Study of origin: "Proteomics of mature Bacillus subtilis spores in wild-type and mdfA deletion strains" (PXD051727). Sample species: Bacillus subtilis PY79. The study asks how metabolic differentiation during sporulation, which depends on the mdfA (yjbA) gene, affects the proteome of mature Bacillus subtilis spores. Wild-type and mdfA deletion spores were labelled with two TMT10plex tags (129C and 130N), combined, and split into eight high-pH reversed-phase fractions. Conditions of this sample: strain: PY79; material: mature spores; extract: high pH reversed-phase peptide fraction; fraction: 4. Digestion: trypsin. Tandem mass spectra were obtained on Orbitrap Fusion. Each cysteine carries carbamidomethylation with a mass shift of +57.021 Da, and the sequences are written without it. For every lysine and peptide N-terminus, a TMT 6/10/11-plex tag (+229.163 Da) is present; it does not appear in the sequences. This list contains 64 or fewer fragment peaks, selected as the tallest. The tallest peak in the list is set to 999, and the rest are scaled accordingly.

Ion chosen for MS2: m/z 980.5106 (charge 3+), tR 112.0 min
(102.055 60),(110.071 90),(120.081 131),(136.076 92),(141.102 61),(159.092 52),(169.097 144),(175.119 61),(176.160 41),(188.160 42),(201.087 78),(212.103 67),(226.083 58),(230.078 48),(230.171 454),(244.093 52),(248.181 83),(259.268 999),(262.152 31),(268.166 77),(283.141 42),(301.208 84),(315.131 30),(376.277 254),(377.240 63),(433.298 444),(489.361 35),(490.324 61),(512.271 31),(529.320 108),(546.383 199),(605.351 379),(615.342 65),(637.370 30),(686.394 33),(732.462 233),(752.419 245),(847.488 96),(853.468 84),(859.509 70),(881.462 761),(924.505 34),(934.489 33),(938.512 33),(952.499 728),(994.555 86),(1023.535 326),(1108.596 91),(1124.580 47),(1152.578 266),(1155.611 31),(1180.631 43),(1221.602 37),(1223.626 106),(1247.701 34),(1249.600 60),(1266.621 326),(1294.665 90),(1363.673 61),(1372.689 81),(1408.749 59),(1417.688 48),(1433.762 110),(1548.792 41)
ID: FLDFEAAENPAVIANNFDWIGK
Confidence: 90%
Mods: only the fixed ones
Chemical formula: C132[13C]8H205N29[15N]2O38
Calculated monoisotopic mass: 2938.5271 Da
Precursor mass error: -5.8 ppm
Bonds covered: 17 of 21
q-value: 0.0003
Protein: Tyrosine--tRNA ligase 1 (tyrS1, P22326)
Position in protein: 109-130
Taxon: Bacillus subtilis
Observed mass: 2938.510 Da
Stretches of unproven order: A11-N15
Annotated peaks:
(102.055 60) "imm E",(110.071 90) "?",(120.081 131) "imm F",(136.076 92) "?",(141.102 61) "internal-PA-CO",(159.092 52) "imm W",(169.097 144) "internal-PA",(175.119 61) "?",(176.160 41) "?",(188.160 42) "?",(201.087 78) "internal-EA",(212.103 67) "internal-NP",(226.083 58) "internal-EN-H2O",(230.078 48) "?",(230.171 454) "cleaved tag",(244.093 52) "internal-EN",(248.181 83) "?",(259.268 999) "?",(262.152 31) "?",(268.166 77) "internal-PAV",(283.141 42) "internal-NPA",(301.208 84) "?",(315.131 30) "internal-AEN",(376.277 254) "y1",(377.240 63) "b1",(433.298 444) "y2",(489.361 35) "?",(490.324 61) "b2",(512.271 31) "?",(529.320 108) "?",(546.383 199) "y3",(605.351 379) "b3",(615.342 65) "?",(637.370 30) "?",(686.394 33) "?",(732.462 233) "y4",(752.419 245) "b4",(847.488 96) "y5",(853.468 84) "a5",(859.509 70) "?",(881.462 761) "b5",(924.505 34) "a6",(934.489 33) "b6-H2O",(938.512 33) "?",(952.499 728) "b6",(994.555 86) "y6",(1023.535 326) "b7",(1108.596 91) "y7",(1124.580 47) "a8",(1152.578 266) "b8",(1155.611 31) "?",(1180.631 43) "?",(1221.602 37) "?",(1223.626 106) "?",(1247.701 34) "?",(1249.600 60) "b9-NH3",(1266.621 326) "b9",(1294.665 90) "?",(1363.673 61) "b10",(1372.689 81) "?",(1408.749 59) "?",(1417.688 48) "b11-NH3",(1433.762 110) "?",(1548.792 41) "?"